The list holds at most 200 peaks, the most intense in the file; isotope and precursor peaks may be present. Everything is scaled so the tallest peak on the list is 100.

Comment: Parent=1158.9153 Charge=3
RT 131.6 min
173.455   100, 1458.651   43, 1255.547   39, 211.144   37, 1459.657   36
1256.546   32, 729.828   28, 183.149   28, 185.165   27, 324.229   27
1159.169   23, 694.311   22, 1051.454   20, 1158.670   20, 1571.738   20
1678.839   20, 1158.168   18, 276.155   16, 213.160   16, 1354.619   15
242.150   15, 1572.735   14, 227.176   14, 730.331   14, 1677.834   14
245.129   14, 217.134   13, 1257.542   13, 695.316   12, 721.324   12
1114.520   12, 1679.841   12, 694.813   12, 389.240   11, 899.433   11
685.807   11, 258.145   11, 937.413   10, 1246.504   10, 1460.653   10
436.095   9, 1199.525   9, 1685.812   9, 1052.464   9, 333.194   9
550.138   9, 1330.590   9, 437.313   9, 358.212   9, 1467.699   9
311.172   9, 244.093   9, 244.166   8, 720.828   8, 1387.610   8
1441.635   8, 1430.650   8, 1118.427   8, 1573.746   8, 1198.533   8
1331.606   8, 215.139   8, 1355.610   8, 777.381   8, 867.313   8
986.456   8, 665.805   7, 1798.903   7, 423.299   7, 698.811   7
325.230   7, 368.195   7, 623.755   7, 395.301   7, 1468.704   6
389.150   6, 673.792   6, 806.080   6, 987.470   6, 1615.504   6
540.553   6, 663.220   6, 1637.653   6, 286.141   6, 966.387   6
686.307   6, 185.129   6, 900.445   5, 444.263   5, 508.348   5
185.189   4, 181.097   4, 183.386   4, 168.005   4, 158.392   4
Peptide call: IVFADHTDSQTDGAIILPLLVGFNC[Carbamidomethyl]C[Carbamidomethyl]DIIEK [high, 99%]
PTMs: carbamidomethylation on C25 and carbamidomethylation on C26; Calculated mass: 3473.7211 Da; Intensity explained: 65%; Cleavages seen: 18 of 30; From protein: Cytidylyltransferase (spsF, D5RFG0); Residues: 191-221
Fragment matches:
- internal LP-28, 183.149
- internal AI, 185.129
- a2, 185.165
- internal LP, 211.144
- b2, 213.160
- internal II, 227.176
- internal GAI, 242.150
- internal DGA, 244.093
- y2-18, 258.145
- y2, 276.155
- internal ILP, 324.229
- internal ILP iso1, 325.230
- internal C[Carbamidomethyl]DI, 389.150
- y3, 389.240
- internal PLLV, 423.299
- internal C[Carbamidomethyl]C[Carbamidomethyl]D, 436.095
- internal IILP, 437.313
- internal NC[Carbamidomethyl]C[Carbamidomethyl]D, 550.138
- b12(2+), 665.805
- b13(2+), 694.311
- b13(2+) iso1, 694.813
- b13(2+) iso2, 695.316
- b14-18(2+), 720.828
- b14-18(2+) iso1, 721.324
- b14(2+), 729.828
- b14(2+) iso1, 730.331
- y6, 777.381
- b8, 899.433
- y7, 937.413
- b9, 986.456
- y8, 1051.454
- y8 iso1, 1052.464
- b10, 1114.520
- y9, 1198.533
- y10, 1255.547
- y10 iso1, 1256.546
- y10 iso2, 1257.542
- b12, 1330.590
- y11, 1354.619
- b13, 1387.610
- a14, 1430.650
- b14-17, 1441.635
- b14, 1458.651
- b14 iso1, 1459.657
- b14 iso2, 1460.653
- y12, 1467.699
- y12 iso1, 1468.704
- b15, 1571.738
- b15 iso1, 1572.735
- b15 iso2, 1573.746
- y14, 1677.834
- y14 iso1, 1678.839
- y14 iso2, 1679.841

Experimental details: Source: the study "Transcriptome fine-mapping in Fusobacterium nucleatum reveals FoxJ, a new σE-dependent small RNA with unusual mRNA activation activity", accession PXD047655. The sample was prepared from Fusobacterium nucleatum subsp. nucleatum ATCC 23726. The sample: strain: ATCC 23726; material: cells; genome: NZ_CP028109.1. Protease used: trypsin. Fragmentation by HCD; spectra measured on Orbitrap Fusion.